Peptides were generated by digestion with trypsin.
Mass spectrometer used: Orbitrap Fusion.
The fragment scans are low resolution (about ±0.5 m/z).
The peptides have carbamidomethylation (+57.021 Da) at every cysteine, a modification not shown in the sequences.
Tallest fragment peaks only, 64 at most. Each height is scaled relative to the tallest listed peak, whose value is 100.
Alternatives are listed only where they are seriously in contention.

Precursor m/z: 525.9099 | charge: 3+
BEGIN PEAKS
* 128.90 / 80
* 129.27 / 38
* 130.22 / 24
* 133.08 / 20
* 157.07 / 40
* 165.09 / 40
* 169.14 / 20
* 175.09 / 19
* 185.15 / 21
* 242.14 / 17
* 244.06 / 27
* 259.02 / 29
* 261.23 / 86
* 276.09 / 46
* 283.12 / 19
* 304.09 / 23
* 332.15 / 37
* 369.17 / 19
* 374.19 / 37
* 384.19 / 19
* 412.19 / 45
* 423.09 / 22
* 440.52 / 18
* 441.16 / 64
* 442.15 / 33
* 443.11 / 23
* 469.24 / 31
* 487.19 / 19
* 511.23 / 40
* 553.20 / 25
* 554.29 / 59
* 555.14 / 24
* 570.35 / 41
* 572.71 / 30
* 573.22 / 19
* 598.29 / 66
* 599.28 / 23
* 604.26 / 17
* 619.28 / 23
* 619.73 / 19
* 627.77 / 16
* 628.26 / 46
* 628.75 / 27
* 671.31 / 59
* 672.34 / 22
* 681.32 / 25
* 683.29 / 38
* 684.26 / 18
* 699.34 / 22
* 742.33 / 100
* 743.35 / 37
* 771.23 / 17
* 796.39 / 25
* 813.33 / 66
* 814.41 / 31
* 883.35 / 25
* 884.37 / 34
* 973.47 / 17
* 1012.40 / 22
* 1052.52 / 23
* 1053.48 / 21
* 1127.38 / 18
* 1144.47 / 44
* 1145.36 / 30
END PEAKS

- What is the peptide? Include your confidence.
  GVFQGNCAACHIGGK
Match confidence: almost certain

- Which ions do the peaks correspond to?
  157.07 = b2, 244.06 = y3-NH3, 261.23 = y3, 276.09 = a3, 304.09 = b3, 374.19 = y4, 487.19 = y9 2+, 511.23 = y5, 572.71 = y11 2+, 671.31 = y6, 672.34 = y6 isotope, 742.33 = y7, 743.35 = y7 isotope, 796.39 = y8-NH3, 813.33 = y8, 814.41 = y8 isotope, 973.47 = y9, 1144.47 = y11, 1145.36 = y11 isotope

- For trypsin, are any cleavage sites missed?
  No, none.

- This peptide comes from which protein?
  Cytochrome c6 (petJ, Q111R3), residues 53 to 67.